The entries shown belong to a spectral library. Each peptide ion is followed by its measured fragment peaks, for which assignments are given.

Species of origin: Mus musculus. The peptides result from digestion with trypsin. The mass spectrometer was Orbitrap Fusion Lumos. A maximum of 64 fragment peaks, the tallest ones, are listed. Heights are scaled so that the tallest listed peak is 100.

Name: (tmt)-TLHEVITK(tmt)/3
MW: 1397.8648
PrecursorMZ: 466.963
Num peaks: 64
120.0810 6
136.0760 8
162.0917 6
173.1499 5
175.1192 8
175.1565 4
176.1599 5
178.3005 3
183.1130 5
185.1651 3
186.1533 6
188.1599 8
201.1237 7
226.6631 3
230.1706 82 whole tag
240.6605 3
246.1570 4
247.1974 3
248.1812 49
269.1897 3
272.1924 9
273.1764 5
274.1879 7
275.1757 15
277.1872 10
287.1923 4 y3-NH3²⁺
289.2077 3
291.1845 47 b3²⁺
297.2028 3
303.1709 11
303.2236 6 a1
313.2079 4
315.2598 8
331.2186 36 b1
341.7085 10
343.2549 18
355.7059 31 b4²⁺
355.7210 3
367.2298 3
376.2762 41 y1
382.2369 3
383.2156 4
391.2435 3
400.2766 4
405.7424 4
416.3076 15 a2
426.2920 4 b2-H2O
433.2978 15
444.3024 100 b2
452.3188 5
459.3133 3 y2-H2O
477.3239 52 y2
480.3138 18
508.2956 5
553.3664 9 a3
562.3411 4
572.3959 3 y3-H2O
581.3613 26 b3
590.4078 25 y3
659.3934 11
682.4097 3 a4
689.4761 10 y4
710.4044 10 b4
776.4907 3
Conf.: 0.99

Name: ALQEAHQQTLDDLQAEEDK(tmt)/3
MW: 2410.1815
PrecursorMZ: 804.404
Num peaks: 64
139.2728 6
157.1337 47 a2
175.1192 10
182.0925 6
183.0770 7
185.1287 9 b2
186.1528 7
187.5593 6
188.3473 6
201.1235 9
215.1391 7 internal-TL
230.1705 100 whole tag
241.0818 7
242.1499 6 internal-LQ
248.1810 6
249.8797 6
258.1085 7 internal-QE
263.5685 7
266.1256 8 internal-HQ
310.2451 6
312.1191 6
315.2595 7
329.1455 6 internal-QEA
337.1631 10 internal-AHQ
343.2548 6
344.1461 12 internal-LDD
359.2135 14
376.2762 89 y1
420.1963 6
466.2035 7 internal-QEAH
491.3031 46 y2
503.2670 19
566.2441 7
577.2341 10
620.3458 37 y3
622.3297 9 a6
650.3278 19 b6
717.3978 9
731.3751 10 y4-H2O
749.3875 44 y4
763.9084 13
772.4100 7
772.9136 20
778.3848 15 b7
810.4195 16
811.1697 6
818.2704 6
820.4261 46 y5
828.4272 10
906.4462 8 b8
907.4495 9 b8 13C
931.4582 13 y6-NH3
948.4839 8 y6
989.4805 13 b9-H2O
1007.4921 12 b9
1042.5638 12
1166.5084 7
1252.5778 6
1305.8340 7
1350.6304 14 b12
1369.6825 9
1386.7021 9 y10-H2O
1554.1580 7
1940.6400 6
Conf.: 0.99

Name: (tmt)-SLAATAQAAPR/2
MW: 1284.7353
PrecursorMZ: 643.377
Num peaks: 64
120.0810 5
158.0926 5 y1-NH3
173.1499 9
175.1193 12 y1
176.1600 7
186.1533 5
188.1599 9
229.1672 6
230.1707 100 whole tag
248.1812 14
255.1456 13 y2-NH3
272.1724 5 y2
273.2129 4
285.2131 4
287.1923 10
289.2079 6 a1
303.2237 15
313.2080 10
317.2029 13 b1
331.2186 19
363.7217 6
365.2397 4
376.2767 15
387.2560 5
393.2344 5
429.7486 11
430.2878 6 b2
433.2979 4
441.2666 9
501.3244 6 b3
504.3356 12
516.3356 4
560.3370 4
568.3306 18
572.3618 7 b4
579.3351 4
607.3293 6
610.8570 49
617.3838 5
633.3778 7
655.3999 4 b5-H2O
673.4100 9 b5
689.3827 4
717.3782 8
744.4483 6 b6
761.4353 5
780.4474 7
782.4214 4
785.4286 6 y8
845.4382 6
856.4650 6 y9
858.4893 5
872.5053 8 b7
939.5491 5
943.5430 5 b8
969.5485 5 y10
991.5427 4
1056.5802 6
1062.5801 10
1063.5804 21
1065.5835 19
1127.6196 7
1128.6176 17
1131.6252 9
Conf.: 0.99